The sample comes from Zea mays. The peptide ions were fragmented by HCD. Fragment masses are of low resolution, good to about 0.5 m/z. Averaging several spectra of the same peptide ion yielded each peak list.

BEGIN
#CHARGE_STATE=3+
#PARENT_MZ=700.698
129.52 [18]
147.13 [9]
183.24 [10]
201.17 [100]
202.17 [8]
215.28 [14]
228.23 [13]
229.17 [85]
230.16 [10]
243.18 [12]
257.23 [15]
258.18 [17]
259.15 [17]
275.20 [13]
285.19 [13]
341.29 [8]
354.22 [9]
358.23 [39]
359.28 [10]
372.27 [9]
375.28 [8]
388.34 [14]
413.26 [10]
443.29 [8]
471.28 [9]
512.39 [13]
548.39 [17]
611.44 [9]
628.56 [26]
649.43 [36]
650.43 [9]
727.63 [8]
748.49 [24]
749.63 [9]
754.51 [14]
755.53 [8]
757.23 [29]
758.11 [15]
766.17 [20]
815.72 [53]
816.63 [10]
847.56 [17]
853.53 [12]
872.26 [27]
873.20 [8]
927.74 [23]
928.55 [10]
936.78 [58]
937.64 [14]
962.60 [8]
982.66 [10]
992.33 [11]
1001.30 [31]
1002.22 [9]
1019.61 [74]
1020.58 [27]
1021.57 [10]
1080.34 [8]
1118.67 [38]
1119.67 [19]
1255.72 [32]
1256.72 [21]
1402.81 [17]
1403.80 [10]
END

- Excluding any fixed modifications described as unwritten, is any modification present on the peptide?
  Yes, record carbamidomethylation on C15.

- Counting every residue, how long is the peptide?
  The peptide is 18 residues long.

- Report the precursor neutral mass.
  Using (m/z − 1.00728) × 3, the mass is 2099.072 Da.

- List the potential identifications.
  VEEIVQFHVGDVVTC(cam)LQK (0.99)

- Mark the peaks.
  147.13: y1 | 201.17: a2 | 229.17: b2 | 257.23: y2-H2O | 258.18: y2-NH3 | 275.20: y2 | 358.23: b3 | 359.28: b3 13C | 388.34: y3 | 443.29: a4 | 471.28: b4 | 548.39: y4 | 628.56: y11++ | 649.43: y5 | 650.43: y5 13C | 748.49: y6 | 749.63: y6 13C | 766.17: y13++ | 815.72: y14++ | 847.56: y7 | 872.26: y15++ | 927.74: y16-H2O++ | 936.78: y16++ | 962.60: y8 | 982.66: b8 | 1001.30: y17++ | 1019.61: y9 | 1020.58: y9 13C | 1118.67: y10 | 1119.67: y10 13C | 1255.72: y11 | 1256.72: y11 13C | 1402.81: y12 | 1403.80: y12 13C

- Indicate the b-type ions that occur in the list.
  b2, b3, b4 and b8.

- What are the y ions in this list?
  y1, y2, y3, y4, y5, y6, y7, y8, y9, y10, y11, y12, y13, y14, y15, y16 and y17.